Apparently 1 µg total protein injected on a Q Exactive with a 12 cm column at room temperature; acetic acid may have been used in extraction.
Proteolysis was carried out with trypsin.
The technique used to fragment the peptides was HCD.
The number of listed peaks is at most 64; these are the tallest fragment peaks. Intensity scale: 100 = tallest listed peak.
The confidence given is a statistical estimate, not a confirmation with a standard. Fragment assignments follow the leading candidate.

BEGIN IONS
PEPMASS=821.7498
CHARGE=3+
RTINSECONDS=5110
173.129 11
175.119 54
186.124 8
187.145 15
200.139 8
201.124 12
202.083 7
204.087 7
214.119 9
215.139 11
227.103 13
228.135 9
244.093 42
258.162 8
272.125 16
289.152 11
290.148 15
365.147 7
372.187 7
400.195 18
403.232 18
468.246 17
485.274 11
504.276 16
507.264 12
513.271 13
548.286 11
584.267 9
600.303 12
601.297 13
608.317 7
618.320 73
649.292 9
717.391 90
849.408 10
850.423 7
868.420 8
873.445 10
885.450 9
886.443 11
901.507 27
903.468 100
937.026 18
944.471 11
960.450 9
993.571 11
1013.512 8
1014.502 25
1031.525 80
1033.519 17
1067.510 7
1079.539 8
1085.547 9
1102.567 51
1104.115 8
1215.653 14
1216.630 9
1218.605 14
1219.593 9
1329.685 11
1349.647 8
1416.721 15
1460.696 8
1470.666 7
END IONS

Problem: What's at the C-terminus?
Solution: Arginine, symbol R.

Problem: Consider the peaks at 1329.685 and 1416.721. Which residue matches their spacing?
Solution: The gap amounts to 87.036; the matching residue is serine (S) at residue mass 87.032.

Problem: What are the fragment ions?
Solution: y1+ at 175.119; y2+ at 290.148; y3+ at 403.232; y4+ at 504.276; y5+ at 618.320; y6+ at 717.391; y7+ at 903.468; y8+ at 1031.525; y9+ at 1102.567; y10+ at 1215.653; y10++ at 608.317; y11+ at 1329.685; y12+ at 1416.721; b3+ at 272.125; b5+ at 513.271; b6+ at 600.303; y5-NH3+ at 601.297; y7-H2O+ at 885.450; y7-NH3+ at 886.443; y8-H2O+ at 1013.512; y8-NH3+ at 1014.502; y8-H2O++ at 507.264; y9-NH3+ at 1085.547; a5+ at 485.274; LS-CO internal at 173.129; VN-CO internal at 186.124; TL-CO internal at 187.145; NL-CO internal at 200.139; LS internal at 201.124; SN internal at 202.083; VN internal at 214.119; TL internal at 215.139; NL internal at 228.135; DQ internal at 244.093; NYS internal at 365.147; SLGN internal at 372.187

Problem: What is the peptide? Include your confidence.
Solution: GVDQLSLGNYSNLAQWVNTLDR
Match confidence: 0.99
Other possibilities: none found